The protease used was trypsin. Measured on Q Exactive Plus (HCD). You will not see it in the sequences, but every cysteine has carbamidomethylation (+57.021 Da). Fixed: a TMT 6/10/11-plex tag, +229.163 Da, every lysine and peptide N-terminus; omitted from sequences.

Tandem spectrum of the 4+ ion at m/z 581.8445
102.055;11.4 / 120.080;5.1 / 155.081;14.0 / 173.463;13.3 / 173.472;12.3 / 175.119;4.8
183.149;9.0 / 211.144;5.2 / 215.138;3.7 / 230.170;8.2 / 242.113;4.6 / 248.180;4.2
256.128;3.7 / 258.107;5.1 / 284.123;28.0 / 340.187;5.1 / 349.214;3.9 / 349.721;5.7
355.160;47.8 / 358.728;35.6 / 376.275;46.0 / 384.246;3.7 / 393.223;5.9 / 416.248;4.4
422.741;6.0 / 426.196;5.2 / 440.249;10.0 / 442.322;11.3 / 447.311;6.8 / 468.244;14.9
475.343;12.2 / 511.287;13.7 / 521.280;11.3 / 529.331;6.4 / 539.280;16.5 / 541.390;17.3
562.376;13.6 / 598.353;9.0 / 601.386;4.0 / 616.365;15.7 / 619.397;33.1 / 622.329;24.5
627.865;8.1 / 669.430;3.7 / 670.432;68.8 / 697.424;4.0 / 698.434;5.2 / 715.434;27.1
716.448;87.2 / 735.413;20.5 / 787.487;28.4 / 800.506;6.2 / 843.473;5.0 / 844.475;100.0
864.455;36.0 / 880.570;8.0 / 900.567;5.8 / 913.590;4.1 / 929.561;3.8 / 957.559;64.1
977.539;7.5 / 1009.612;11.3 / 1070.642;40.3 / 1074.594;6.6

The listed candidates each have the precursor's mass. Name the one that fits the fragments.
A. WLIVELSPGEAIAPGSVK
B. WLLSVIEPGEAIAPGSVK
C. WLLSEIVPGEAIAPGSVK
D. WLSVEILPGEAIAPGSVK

Candidate D.

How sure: 0.99
Fragment assignments:
y1	376.275
y2	475.343
y3	562.376
y4	619.397
y5	716.448
y5(2+)	358.728
y6	787.487
y7	900.567
y11(2+)	627.865
b1	416.248
b2	529.331
b3	616.365
b4	715.434
b5	844.475
b6	957.559
b7	1070.642
y4-18	601.386
y5-18	698.434
y5-18(2+)	349.721
b3-18	598.353
b4-18	697.424
a6	929.561
PG internal	155.081
LP-28 internal	183.149
LP internal	211.144
PGS internal	242.113
GEA internal	258.107
PGE internal	284.123
PGEA internal	355.160
PGEAI internal	468.244
PGEAIA internal	539.280
immonium E	102.055
whole tag	230.170
Probable second peptide in the scan: IVVEPLELTQAFR (3+), giving y1 175.119, y3 393.223, b2 442.322, y4 521.280, b3 541.390, y5 622.329, b4 670.432, y6 735.413, y7 864.455, b6 880.570, y8 977.539, b7 1009.612, y9 1074.594